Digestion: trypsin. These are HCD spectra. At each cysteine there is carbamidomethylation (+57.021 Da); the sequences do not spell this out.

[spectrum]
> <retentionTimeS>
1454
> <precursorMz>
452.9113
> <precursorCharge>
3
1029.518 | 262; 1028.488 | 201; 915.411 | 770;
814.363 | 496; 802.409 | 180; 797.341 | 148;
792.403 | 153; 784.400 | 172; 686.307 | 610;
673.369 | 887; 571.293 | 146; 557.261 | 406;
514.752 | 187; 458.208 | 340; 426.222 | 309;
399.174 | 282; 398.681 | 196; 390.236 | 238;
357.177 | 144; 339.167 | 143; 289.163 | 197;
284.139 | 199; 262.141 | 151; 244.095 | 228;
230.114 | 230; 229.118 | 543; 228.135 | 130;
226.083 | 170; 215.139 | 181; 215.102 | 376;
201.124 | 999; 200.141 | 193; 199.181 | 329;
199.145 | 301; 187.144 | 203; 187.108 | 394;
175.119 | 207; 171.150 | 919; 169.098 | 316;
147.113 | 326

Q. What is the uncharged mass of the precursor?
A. 1355.712 Da, the result of (m/z minus 1.00728) times 3.

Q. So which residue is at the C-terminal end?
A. K, lysine.

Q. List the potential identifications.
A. VVENLEPWKDK
Certainty: confident
Runners-up: none close

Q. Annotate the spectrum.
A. 147.113 y1, 171.150 a2, 187.108 y3-NH3++, 199.145 b2, 262.141 y2, 339.167 int. ENL-H2O, 357.177 int. ENL, 390.236 y3, 673.369 y5, 784.400 y6-H2O, 802.409 y6
Another precursor seems to contribute: VDILTQEMHNR (3+), giving 175.119 y1, 215.102 b2, 289.163 y2, 426.222 y3, 557.261 y4, 686.307 y5, 814.363 y6, 915.411 y7